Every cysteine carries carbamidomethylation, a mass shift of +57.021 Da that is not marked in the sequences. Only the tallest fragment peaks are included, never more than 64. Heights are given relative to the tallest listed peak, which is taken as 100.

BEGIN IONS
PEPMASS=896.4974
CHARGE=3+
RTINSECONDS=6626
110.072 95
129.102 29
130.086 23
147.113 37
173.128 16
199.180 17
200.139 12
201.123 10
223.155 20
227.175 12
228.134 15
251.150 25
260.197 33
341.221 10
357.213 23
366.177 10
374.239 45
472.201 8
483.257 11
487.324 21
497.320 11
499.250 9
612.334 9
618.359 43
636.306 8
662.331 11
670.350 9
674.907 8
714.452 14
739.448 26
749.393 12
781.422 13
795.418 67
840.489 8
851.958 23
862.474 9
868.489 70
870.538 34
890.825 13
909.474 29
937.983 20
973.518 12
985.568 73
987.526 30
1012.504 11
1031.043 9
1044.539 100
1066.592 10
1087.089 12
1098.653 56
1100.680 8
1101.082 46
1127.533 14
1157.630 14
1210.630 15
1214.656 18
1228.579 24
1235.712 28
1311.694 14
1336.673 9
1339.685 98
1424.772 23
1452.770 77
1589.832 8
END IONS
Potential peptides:
* IINRLEEPTSGEIHIDGVNLLNLK	0.99
PTMs: none
Molecular formula: C118H199N33O38
Calculated mass: 2686.4654 Da
Mass error: +1.9 ppm
Bond coverage: 18 of 23
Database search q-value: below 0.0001
Species: Helicobacter cinaedi
Neutral mass: 2686.470 Da
Explained peaks: y1 147.113, y2 260.197, y3 374.239, y4 487.324, y6 714.452, y8 870.538, y9 985.568, y10 1098.653, y11 1235.712, y11²⁺ 618.359, y12²⁺ 674.907, b2 227.175, b3 341.221, b4 497.320, b6 739.448, b7 868.489, b9 1066.592, b12 1339.685, b12²⁺ 670.350, b13 1452.770, b14 1589.832, b14²⁺ 795.418, b15²⁺ 851.958, b16²⁺ 909.474, b17²⁺ 937.983, b18²⁺ 987.526, b19²⁺ 1044.539, b20²⁺ 1101.082, b21²⁺ 1157.630, b22²⁺ 1214.656, y1-H2O 129.102, y1-NH3 130.086, y3-NH3 357.213, y20-H2O²⁺ 1087.089, a2 199.180, a7 840.489, a12 1311.694, a13 1424.772, precursor-NH3³⁺ 890.825, internal-IN-CO 200.139, internal-IH-CO 223.155, internal-IN 228.134, internal-IH 251.150, internal-HID 366.177, internal-PTSGE 472.201, imm H 110.072

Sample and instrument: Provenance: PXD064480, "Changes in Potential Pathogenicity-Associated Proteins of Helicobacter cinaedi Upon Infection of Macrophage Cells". Source organism: Helicobacter cinaedi CCUG 18818 = ATCC BAA-847. Experimental condition: strain: ATCC BAA-847. Cleaved with trypsin. Instrument = Q Exactive HF.